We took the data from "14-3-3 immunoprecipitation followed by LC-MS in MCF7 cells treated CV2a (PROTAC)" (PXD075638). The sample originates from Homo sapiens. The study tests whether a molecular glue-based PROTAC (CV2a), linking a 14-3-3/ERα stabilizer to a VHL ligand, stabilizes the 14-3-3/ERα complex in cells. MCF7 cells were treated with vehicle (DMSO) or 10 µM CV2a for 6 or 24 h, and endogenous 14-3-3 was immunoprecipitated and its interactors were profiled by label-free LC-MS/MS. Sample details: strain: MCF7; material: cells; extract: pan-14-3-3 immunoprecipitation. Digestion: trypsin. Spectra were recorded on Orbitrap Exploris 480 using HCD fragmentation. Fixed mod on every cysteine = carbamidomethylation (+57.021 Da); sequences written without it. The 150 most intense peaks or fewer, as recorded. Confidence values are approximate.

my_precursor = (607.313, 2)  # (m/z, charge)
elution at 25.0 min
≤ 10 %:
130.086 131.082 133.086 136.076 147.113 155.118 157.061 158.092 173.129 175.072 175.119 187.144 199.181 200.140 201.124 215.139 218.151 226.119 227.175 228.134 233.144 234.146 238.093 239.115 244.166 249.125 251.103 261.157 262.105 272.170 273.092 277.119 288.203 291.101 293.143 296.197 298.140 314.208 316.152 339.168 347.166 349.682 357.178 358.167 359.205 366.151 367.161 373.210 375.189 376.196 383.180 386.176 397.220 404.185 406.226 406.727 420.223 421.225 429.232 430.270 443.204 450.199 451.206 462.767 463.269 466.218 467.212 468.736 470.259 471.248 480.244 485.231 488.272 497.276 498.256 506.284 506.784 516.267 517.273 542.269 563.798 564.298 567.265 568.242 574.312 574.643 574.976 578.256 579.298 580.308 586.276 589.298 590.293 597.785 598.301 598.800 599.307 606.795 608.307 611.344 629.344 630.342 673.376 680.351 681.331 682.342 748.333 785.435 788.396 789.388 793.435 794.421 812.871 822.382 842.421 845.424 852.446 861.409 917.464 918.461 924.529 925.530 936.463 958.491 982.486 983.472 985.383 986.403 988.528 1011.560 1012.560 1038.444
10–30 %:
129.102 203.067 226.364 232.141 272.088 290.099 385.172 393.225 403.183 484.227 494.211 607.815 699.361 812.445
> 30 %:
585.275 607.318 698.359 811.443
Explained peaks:
ion	m/z
y1-NH3	158.092
int SI-CO	173.129
a2	175.072
y1	175.119
int LT-CO	187.144
int IL-CO	199.181
int SI	201.124
b2	203.067
int LT	215.139
int IL	227.175
y2	232.141
y2 13C	233.144
int TH	239.115
a3	262.105
b3-H2O	272.088
b3-H2O 13C	273.092
b3	290.099
b3 13C	291.101
y5++	293.143
int SIL-H2O	296.197
int DSI-H2O	298.140
int SIL	314.208
int DSI	316.152
y3	347.166
y6++	349.682
a4	375.189
a4 13C	376.196
b4-H2O	385.172
b4-H2O 13C	386.176
y7-H2O++	397.220
b4	403.183
b4 13C	404.185
y7++	406.226
y7++ 13C	406.727
int DSIL	429.232
y8++	462.767
y8++ 13C	463.269
y4-H2O	466.218
y4	484.227
y4 13C	485.231
a5	488.272
y9-H2O++	497.276
b5-H2O	498.256
y9++	506.284
y9++ 13C	506.784
b5	516.267
b5 13C	517.273
y10++	563.798
y10++ 13C	564.298
y5-H2O	567.265
y5	585.275
y5 13C	586.276
b6-H2O	611.344
y6-H2O	680.351
y6-NH3	681.331
y6	698.359
y6 13C	699.361
y7-H2O	793.435
y7-NH3	794.421
y7	811.443
y7 13C	812.445
y8	924.529
y8 13C	925.530
b9	982.486
y9	1011.560
y9 13C	1012.560
Candidates, best first: {"SDSILLTHDGR": "confident, 99%"}
From protein: Serine/threonine-protein kinase PAK 4 (PAK4, O96013)
Protein's organism: Homo sapiens
Measured neutral mass: 1212.611 Da
Residues the ladder does not order: none